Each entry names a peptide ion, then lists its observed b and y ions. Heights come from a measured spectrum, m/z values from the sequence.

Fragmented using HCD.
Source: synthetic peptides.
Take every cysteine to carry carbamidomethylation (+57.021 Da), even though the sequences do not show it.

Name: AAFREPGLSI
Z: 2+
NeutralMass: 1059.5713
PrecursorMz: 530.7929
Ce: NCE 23
m_z: [132.102,143.081,219.134,290.150,332.218,365.188,389.239,421.730,446.251,459.756,465.246,486.292,495.274,575.294,615.335,729.368,771.436,842.452,918.504,929.484,989.541]
intensity: [17,6,76,1,2,1,1,13,3,6,40,11,3,15,1,12,6,100,14,32,1]
ann: ["y1","b2","y2","b3","y3","b7++","y4","b8++","b4","y8++","b9++","y5","y9++","b5","y6","b7","y7","b8","y8","b9","y9"]

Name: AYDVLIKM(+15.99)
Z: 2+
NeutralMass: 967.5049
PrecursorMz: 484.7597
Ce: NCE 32
m_z: [166.053,235.108,294.148,350.135,407.232,449.203,520.316,562.287,619.385,734.412,897.475]
intensity: [17,33,100,56,41,6,31,3,19,40,3]
ann: ["y1","b2","y2","b3","y3","b4","y4","b5","y5","y6","y7"]

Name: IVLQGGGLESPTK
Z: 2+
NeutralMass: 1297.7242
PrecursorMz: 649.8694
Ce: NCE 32
m_z: [147.113,213.160,248.160,326.244,345.213,432.245,454.302,487.251,511.324,543.793,561.288,674.372,731.393,788.415,845.436,973.495,1086.579,1185.647]
intensity: [6,71,4,9,37,29,2,5,1,5,10,3,7,16,100,21,49,5]
ann: ["y1","b2","y2","b3","y3","y4","b4","y10++","b5","y11++","y5","y6","y7","y8","y9","y10","y11","y12"]

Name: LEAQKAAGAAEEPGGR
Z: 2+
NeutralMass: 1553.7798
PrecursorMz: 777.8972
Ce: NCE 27
m_z: [175.119,232.140,243.134,289.162,314.171,385.214,386.215,442.230,515.257,557.286,570.325,621.315,641.362,644.300,656.834,712.399,715.337,721.355,786.374,840.457,843.396,911.495,914.433,985.470,1040.537,1113.565,1169.580,1241.623,1312.660,1380.675]
intensity: [2,1,25,2,14,1,50,25,17,22,15,17,34,10,63,29,23,12,16,10,67,5,68,100,8,27,20,4,5,1]
ann: ["y1","y2","b2","y3","b3","b8++","y4","b4","y5","y12++","b5","y13++","b6","y6","y14++","b7","y7","y15++","y8","b9","y9","b10","y10","y11","b11","y12","b12","y13","y14","b15"]

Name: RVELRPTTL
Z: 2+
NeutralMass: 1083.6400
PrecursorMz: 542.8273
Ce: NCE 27
m_z: [132.102,233.150,256.177,327.706,385.219,426.756,431.250,477.280,498.303,587.351,654.405,700.435,829.478,928.546]
intensity: [7,30,7,56,100,13,46,39,5,8,31,94,21,45]
ann: ["y1","y2","b2","b5++","b3","b7++","y4","b8++","b4","y5","b5","y6","y7","y8"]

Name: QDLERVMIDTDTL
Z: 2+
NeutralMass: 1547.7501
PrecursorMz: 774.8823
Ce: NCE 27
m_z: [132.102,233.150,244.093,348.177,357.177,550.774,564.251,601.298,642.321,658.811,709.335,741.389,808.376,872.429,985.514,1063.545,1100.541,1201.588,1316.615]
intensity: [7,81,8,5,6,7,12,9,10,54,52,17,7,57,100,19,60,23,56]
ann: ["y1","y2","b2","y3","b3","b9++","y5","b10++","b5","b11++","b12++","b6","y7","b7","b8","y9","b9","b10","b11"]

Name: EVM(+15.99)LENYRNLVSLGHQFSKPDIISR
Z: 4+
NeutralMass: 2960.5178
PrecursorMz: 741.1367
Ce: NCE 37
m_z: [175.119,229.118,262.151,350.703,375.235,376.154,488.319,531.801,603.346,664.359,692.870,700.399,749.412,792.928,828.494,915.526,1062.594,1172.630,1190.653]
intensity: [43,16,18,8,21,7,73,4,17,11,8,100,8,6,18,46,51,6,23]
ann: ["y1","b2","y2","y6++","y3","b3","y4","y9++","y5","y11++","y12++","y6","y13++","y14++","y7","y8","y9","y20++","y10"]

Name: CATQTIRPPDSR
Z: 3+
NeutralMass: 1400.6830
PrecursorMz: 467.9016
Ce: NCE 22
m_z: [175.119,232.075,262.151,333.123,364.196,416.211,420.738,471.262,535.291,570.777,571.283,585.815,621.333,831.414]
intensity: [1,22,38,6,6,4,8,20,20,16,13,100,19,4]
ann: ["y1","b2","y2","b3","y6++","b7++","y7++","y8++","y9++","b10++","y5","y10++","y11++","b7"]

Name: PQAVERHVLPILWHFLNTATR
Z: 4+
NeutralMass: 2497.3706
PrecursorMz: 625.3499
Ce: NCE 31
m_z: [175.119,226.119,297.156,409.717,448.251,459.251,480.257,490.273,515.793,559.651,562.294,564.320,573.296,606.677,608.674,620.862,629.838,646.368,675.378,677.404,681.368,684.383,686.380,734.748,734.907,758.427,770.443,791.449,801.113,818.427,822.447,838.973,959.506,1030.579,1145.585]
intensity: [10,42,13,17,8,34,40,11,64,20,32,9,12,6,15,31,12,6,55,42,5,5,6,11,42,100,19,9,47,13,75,15,22,11,8]
ann: ["y1","b2","b3","b7++","y4","b8++","y8++","y12+++","b9++","b14+++","y5","b10++","y9++","y15+++","b15+++","b11++","y10++","b16+++","y6","b12++","b6","b17+++","y11++","y18+++","y12++","y19+++","b13++","y13++","y20+++","b7","y7","b14++","y8","b9","y9"]

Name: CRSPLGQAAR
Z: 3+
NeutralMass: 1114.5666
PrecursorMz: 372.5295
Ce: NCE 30
m_z: [159.073,175.119,202.589,246.156,251.116,317.139,317.193,404.171,445.252,501.224,502.273,614.308,671.329]
intensity: [6,39,7,14,9,9,41,77,17,2,100,16,10]
ann: ["b2++","y1","b3++","y2","b4++","b2","y3","b3","y4","b4","y5","b5","b6"]

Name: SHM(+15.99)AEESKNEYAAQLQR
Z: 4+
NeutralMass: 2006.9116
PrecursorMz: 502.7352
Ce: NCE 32
m_z: [175.119,208.634,225.098,303.178,308.182,372.134,416.262,443.171,515.717,544.320,572.213,580.238,615.357,661.770,686.394,697.288,701.256,732.807,788.288,916.383]
intensity: [41,5,41,33,3,14,100,15,5,82,16,81,56,32,18,31,19,4,8,6]
ann: ["y1","y3++","b2","y2","y5++","b3","y3","b4","b9++","y4","b5","b10++","y5","b11++","y6","b12++","b6","b13++","b7","b8"]